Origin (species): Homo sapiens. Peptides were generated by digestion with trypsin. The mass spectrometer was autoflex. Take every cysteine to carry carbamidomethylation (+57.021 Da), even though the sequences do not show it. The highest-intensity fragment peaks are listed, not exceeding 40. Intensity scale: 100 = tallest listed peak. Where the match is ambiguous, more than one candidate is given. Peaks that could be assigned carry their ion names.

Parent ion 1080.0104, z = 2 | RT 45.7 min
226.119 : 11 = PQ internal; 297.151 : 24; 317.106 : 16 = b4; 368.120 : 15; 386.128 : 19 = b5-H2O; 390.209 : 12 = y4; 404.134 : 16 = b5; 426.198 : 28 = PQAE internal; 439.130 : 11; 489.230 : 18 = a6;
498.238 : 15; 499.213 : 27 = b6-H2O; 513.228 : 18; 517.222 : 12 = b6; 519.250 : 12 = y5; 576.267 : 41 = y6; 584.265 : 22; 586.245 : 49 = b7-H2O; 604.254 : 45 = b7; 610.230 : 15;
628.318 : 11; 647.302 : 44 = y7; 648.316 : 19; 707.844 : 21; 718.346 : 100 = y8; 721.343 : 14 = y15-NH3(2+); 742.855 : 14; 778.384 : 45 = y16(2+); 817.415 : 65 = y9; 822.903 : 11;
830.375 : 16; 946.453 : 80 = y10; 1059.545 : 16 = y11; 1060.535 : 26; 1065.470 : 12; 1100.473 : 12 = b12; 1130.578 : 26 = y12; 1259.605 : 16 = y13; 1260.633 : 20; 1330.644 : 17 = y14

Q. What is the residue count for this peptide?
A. 23 residues in total.

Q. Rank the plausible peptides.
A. SGDGSLSPQAEAIEVAAGESAGR (prob. 99%)